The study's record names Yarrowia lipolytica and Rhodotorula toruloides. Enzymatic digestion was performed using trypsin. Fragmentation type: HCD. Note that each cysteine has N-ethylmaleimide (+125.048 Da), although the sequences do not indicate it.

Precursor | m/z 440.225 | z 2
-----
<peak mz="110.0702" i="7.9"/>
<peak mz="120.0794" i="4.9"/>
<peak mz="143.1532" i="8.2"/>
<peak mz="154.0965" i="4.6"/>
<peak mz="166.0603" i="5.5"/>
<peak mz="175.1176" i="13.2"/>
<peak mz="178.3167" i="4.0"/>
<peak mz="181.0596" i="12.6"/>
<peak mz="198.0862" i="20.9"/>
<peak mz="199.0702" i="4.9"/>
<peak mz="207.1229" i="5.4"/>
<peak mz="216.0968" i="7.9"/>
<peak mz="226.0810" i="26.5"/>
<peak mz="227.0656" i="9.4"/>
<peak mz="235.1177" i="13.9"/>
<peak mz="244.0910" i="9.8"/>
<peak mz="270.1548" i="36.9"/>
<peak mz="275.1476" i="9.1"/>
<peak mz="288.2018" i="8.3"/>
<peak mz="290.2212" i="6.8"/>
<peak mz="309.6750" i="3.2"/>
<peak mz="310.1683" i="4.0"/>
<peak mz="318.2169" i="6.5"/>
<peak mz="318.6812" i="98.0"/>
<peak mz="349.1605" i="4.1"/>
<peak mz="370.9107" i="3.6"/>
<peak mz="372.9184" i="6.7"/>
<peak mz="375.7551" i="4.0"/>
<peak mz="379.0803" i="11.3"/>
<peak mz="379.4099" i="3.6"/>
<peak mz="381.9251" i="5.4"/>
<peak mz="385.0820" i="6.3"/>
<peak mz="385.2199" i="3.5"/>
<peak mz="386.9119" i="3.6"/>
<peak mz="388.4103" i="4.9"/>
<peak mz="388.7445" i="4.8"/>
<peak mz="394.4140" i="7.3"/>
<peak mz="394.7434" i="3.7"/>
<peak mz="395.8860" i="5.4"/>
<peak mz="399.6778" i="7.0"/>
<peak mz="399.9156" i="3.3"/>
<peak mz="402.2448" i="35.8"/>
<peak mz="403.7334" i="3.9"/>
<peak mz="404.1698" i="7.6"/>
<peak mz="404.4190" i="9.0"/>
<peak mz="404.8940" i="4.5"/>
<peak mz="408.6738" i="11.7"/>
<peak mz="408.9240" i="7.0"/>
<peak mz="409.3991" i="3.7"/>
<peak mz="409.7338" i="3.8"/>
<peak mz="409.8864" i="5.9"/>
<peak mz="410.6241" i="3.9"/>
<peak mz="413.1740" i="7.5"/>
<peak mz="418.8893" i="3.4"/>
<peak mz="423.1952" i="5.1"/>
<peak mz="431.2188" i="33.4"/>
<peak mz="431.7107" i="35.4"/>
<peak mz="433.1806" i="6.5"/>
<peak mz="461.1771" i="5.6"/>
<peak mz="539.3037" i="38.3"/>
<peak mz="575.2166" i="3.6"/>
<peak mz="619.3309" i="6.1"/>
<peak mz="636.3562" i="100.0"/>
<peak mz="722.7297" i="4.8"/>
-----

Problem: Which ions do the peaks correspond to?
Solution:
175.1176	y1
288.2018	y2
402.2448	y3
539.3037	y4
270.1548	y4 2+
636.3562	y5
318.6812	y5 2+
244.0910	b2
385.2199	y3-NH3
619.3309	y5-NH3
310.1683	y5-NH3 2+
226.0810	b2-H2O
227.0656	b2-NH3
461.1771	b4-NH3
575.2166	b5-NH3
216.0968	a2
431.2188	precursor-H2O 2+
431.7107	precursor-NH3 2+
207.1229	internal PH-CO
235.1177	internal PH
349.1605	internal PHN
110.0702	immonium H

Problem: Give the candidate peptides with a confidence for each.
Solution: QDPHNLR, very high